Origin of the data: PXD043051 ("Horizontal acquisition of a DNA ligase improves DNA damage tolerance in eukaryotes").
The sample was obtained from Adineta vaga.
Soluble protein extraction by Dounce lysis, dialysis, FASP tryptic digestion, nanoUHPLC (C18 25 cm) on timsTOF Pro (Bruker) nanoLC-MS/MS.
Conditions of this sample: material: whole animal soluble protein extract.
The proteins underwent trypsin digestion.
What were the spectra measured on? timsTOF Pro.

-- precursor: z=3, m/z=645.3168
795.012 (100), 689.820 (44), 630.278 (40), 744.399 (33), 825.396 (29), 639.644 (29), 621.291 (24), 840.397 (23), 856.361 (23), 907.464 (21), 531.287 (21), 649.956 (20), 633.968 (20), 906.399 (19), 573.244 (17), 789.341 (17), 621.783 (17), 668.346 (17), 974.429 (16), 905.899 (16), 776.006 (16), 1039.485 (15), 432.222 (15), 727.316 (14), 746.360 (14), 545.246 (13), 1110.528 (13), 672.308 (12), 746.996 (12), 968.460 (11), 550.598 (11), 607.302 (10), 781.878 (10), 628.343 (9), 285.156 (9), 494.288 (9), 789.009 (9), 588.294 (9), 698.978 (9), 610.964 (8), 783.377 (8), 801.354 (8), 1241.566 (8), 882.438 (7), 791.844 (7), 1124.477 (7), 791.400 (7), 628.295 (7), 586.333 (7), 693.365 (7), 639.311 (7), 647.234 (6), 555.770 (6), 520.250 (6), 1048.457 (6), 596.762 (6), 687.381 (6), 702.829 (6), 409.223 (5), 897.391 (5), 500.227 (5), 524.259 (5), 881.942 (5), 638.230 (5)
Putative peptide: NGLSALHMAAQGDHVDAAR
Confidence: very strong, 99%
Alternatives: none found
Formula: C79H128N28O27S | Calculated mass: 1932.9224 Da | Precursor error: +3.2 ppm | Intensity explained: 39% | Bonds covered: 15 of 18 | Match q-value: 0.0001 | Neutral mass: 1932.929 Da | Order not fixed by the main ion series: D16-R19
Peak annotations: 285.156 [b_3], 409.223 [int. SALH], 432.222 [y_4], 520.250 [y_10^2], 531.287 [y_5], 550.598 [y_16^3], 555.770 [y_11^2], 588.294 [y_17^3], 607.302 [y_18^3], 621.291 [y_12^2], 639.311 [prec-H2O^3], 639.644 [prec-NH3^3], 668.346 [y_6], 689.820 [y_13^2], 693.365 [b_7], 746.360 [y_14^2], 781.878 [y_15^2], 783.377 [y_7], 825.396 [y_16^2], 840.397 [y_8], 881.942 [y_17^2], 882.438 [y_17^2+i], 968.460 [y_9], 1039.485 [y_10], 1110.528 [y_11], 1241.566 [y_12]